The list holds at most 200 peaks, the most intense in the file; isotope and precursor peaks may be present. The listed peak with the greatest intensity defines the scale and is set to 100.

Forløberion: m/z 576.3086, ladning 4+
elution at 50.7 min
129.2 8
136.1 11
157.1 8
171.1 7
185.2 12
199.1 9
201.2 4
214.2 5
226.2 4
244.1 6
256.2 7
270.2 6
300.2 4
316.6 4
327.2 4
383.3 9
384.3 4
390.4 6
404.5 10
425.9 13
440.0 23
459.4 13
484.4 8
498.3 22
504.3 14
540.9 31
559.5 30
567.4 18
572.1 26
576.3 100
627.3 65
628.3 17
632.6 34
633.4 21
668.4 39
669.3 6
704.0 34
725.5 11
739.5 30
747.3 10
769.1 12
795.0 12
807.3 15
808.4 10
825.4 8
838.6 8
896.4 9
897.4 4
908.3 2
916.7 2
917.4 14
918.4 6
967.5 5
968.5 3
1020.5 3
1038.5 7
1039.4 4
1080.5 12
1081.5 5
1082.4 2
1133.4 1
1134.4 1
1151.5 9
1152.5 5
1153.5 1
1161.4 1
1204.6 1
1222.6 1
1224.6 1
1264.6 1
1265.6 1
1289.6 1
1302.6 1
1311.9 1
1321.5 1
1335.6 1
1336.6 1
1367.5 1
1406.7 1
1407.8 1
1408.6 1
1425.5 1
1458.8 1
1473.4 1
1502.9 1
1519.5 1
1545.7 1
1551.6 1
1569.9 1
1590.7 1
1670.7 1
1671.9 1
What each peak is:
627.3	b5
668.4	y13^2+
632.6	y12^2+
704.0	y14^2+
540.9	y10^2+
559.5	y17^3+
739.5	y15^2+
572.1	prec-H2O^4+
440.0	b8-H2O^2+ or y13-H2O^3+
498.3	b4
567.4	b11-H2O^2+ or y11-H2O^2+
628.3	b5 iso1
807.3	b7-H2O
917.4	y9
504.3	y5
459.4	y9^2+
1080.5	y10
136.1	imm(Y)
747.3	y7
383.3	b3
896.4	b8
1151.5	y11
838.6	y17^2+
825.4	b7
129.2	a1
157.1	y1-H2O
484.4	b9^2+
1038.5	b10
270.2	b2
918.4	y9 iso1
1081.5	y10 iso1
967.5	b9
1152.5	y11 iso1
897.4	b8 iso1
316.6	y6^2+
1039.4	b10 iso1
1020.5	b10-H2O
968.5	b9 iso1
1264.6	y12
1265.6	y12 iso1
1222.6	b12
Likeliest peptide: RIIN[Deamidated]EPTAAALAYGLDKGTGNR (high, 95%)
Chemical formula: C99H164N30O33 | Monoisotopic mass: 2301.2077 Da | Mass error: -1.0 ppm | Matched intensity: 67% | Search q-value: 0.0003 | Precursor neutral mass: 2301.205 Da

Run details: The protease here was trypsin. The measurements used Orbitrap Fusion as the mass spectrometer and HCD for fragmentation. Expect fragment mass errors of up to 0.5 m/z.